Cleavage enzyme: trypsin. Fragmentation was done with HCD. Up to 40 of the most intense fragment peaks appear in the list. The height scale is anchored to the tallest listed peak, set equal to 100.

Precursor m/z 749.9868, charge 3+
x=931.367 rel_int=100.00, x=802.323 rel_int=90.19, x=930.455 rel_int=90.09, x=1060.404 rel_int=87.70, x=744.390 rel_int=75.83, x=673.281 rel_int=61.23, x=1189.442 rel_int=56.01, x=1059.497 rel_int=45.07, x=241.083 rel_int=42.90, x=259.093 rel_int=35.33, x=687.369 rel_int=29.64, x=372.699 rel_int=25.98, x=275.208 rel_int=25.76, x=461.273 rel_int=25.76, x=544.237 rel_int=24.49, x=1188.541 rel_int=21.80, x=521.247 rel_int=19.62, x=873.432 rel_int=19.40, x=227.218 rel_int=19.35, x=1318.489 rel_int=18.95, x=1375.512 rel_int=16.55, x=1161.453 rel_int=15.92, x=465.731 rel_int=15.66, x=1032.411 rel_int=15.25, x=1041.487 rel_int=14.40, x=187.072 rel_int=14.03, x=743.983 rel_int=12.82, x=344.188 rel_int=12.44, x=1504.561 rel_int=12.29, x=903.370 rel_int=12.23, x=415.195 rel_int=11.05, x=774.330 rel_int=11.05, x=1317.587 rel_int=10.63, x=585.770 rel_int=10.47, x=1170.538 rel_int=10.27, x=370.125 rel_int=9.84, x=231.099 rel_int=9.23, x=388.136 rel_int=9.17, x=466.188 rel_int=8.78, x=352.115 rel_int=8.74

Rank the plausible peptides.
REEEEEEEEEGEGPEGEKK, probability 99%

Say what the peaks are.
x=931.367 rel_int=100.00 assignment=b7, x=802.323 rel_int=90.19 assignment=b6, x=930.455 rel_int=90.09 assignment=y9, x=1060.404 rel_int=87.70 assignment=b8, x=744.390 rel_int=75.83 assignment=y7, x=673.281 rel_int=61.23 assignment=b5, x=1189.442 rel_int=56.01 assignment=b9, x=1059.497 rel_int=45.07 assignment=y10, x=241.083 rel_int=42.90 assignment=internal-EE-H2O, x=259.093 rel_int=35.33 assignment=internal-EE, x=687.369 rel_int=29.64 assignment=y6, x=372.699 rel_int=25.98 assignment=y7 2+, x=275.208 rel_int=25.76 assignment=y2, x=461.273 rel_int=25.76 assignment=y4, x=544.237 rel_int=24.49 assignment=b4, x=1188.541 rel_int=21.80 assignment=y11, x=521.247 rel_int=19.62 assignment=y10-H2O 2+, x=873.432 rel_int=19.40 assignment=y8, x=227.218 rel_int=19.35 assignment=?, x=1318.489 rel_int=18.95 assignment=b10, x=1375.512 rel_int=16.55 assignment=b11, x=1161.453 rel_int=15.92 assignment=a9, x=465.731 rel_int=15.66 assignment=y9 2+, x=1032.411 rel_int=15.25 assignment=a8, x=1041.487 rel_int=14.40 assignment=y10-H2O, x=187.072 rel_int=14.03 assignment=internal-EG, x=743.983 rel_int=12.82 assignment=prec-H2O 3+, x=344.188 rel_int=12.44 assignment=y6 2+, x=1504.561 rel_int=12.29 assignment=b12, x=903.370 rel_int=12.23 assignment=a7, x=415.195 rel_int=11.05 assignment=b3, x=774.330 rel_int=11.05 assignment=a6, x=1317.587 rel_int=10.63 assignment=y12, x=585.770 rel_int=10.47 assignment=y11-H2O 2+, x=1170.538 rel_int=10.27 assignment=y11-H2O, x=370.125 rel_int=9.84 assignment=internal-EEE-H2O, x=231.099 rel_int=9.23 assignment=internal-EE-CO, x=388.136 rel_int=9.17 assignment=internal-EEE, x=466.188 rel_int=8.78 assignment=b7 2+, x=352.115 rel_int=8.74 assignment=?

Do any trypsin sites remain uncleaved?
Missed after R1 and K18; count 2.